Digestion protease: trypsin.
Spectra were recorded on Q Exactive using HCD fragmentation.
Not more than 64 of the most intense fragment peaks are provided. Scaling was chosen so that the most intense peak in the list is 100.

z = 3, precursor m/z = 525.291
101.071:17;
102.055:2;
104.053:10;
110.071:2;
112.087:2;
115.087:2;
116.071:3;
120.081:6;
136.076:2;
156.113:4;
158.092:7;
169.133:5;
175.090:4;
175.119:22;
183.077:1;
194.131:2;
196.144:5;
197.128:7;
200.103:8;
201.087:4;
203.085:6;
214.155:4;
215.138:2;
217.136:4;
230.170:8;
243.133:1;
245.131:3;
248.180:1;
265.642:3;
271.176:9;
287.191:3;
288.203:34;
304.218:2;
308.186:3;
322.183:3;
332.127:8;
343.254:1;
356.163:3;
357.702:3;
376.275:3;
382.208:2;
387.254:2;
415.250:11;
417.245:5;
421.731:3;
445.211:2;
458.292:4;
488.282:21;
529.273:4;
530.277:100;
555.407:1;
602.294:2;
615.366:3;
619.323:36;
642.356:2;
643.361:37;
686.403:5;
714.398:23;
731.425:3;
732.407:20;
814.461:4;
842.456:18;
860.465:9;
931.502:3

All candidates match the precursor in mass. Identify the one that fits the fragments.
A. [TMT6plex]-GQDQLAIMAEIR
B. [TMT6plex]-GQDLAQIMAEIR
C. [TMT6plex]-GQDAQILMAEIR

Answer B: [TMT6plex]-GQDLAQIMAEIR.

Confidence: confident
Marked peaks: 175.12 (y1+); 288.20 (y2+); 417.25 (y3+); 488.28 (y4+); 619.32 (y5+); 732.41 (y6+); 860.47 (y7+); 931.50 (y8+); 287.19 (b1+); 415.25 (b2+); 530.28 (b3+); 643.36 (b4+); 714.40 (b5+); 842.46 (b6+); 158.09 (y1-NH3+); 271.18 (y2-NH3+); 602.29 (y5-NH3+); 357.70 (y6-H2O++); 421.73 (y7-H2O++); 387.25 (a2+); 615.37 (a4+); 686.40 (a5+); 814.46 (a6+); 175.09 (int MA-CO); 183.08 (int AE-H2O); 200.10 (int AQ); 201.09 (int AE); 203.09 (int MA); 215.14 (int EI-CO); 217.14 (int IM-CO); 243.13 (int EI); 245.13 (int IM); 332.13 (int MAE); 445.21 (int IMAE); 101.07 (imm(Q)); 102.06 (imm(E)); 104.05 (imm(M)); 112.09 (imm(R-NH3)); 230.17 (tag ion)